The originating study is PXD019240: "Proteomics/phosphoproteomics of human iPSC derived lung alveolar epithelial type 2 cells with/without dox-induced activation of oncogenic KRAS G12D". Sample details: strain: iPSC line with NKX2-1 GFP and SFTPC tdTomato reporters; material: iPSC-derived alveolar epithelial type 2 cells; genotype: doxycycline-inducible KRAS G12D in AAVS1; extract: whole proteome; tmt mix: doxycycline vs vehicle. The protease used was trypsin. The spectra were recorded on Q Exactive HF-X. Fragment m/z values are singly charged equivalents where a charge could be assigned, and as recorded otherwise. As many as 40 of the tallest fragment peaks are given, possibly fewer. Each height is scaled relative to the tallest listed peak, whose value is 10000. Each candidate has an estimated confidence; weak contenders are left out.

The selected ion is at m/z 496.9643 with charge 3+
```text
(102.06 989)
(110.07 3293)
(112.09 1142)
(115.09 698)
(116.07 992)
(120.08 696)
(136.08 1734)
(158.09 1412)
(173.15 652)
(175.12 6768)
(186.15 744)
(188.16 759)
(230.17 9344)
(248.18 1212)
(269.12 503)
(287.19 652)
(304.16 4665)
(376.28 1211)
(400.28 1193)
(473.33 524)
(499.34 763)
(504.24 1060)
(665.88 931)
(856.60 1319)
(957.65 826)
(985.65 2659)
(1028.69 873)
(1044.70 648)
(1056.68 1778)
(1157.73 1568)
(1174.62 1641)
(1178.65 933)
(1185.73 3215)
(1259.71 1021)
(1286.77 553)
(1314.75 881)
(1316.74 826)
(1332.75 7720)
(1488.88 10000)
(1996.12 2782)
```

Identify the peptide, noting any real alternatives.
(tmt)-GLVK(tmt)EAEER
Estimated confidence: high, 99%

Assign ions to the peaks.
102.06: E immonium, 112.09: R-NH3 immonium, 158.09: y1-NH3, 175.12: y1, 230.17: intact tag, 287.19: b1, 304.16: y2, 400.28: b2, 499.34: b3, 504.24: y4, 856.60: b4, 957.65: a5, 985.65: b5, 1028.69: a6, 1056.68: b6, 1157.73: a7, 1185.73: b7, 1488.88: precursor

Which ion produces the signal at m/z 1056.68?
The ion b6 gives the peak at m/z 1056.68; it corresponds to the first 6 residues (GLVKEA), charge 1+.

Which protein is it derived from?
Golgi apparatus protein 1 (GLG1, Q92896), residues 273 to 281.

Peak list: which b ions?
b1, b2, b3, b4, b5, b6 and b7.

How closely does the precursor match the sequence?
The calculated value is m/z 496.9644, and the resulting error is -0.2 ppm.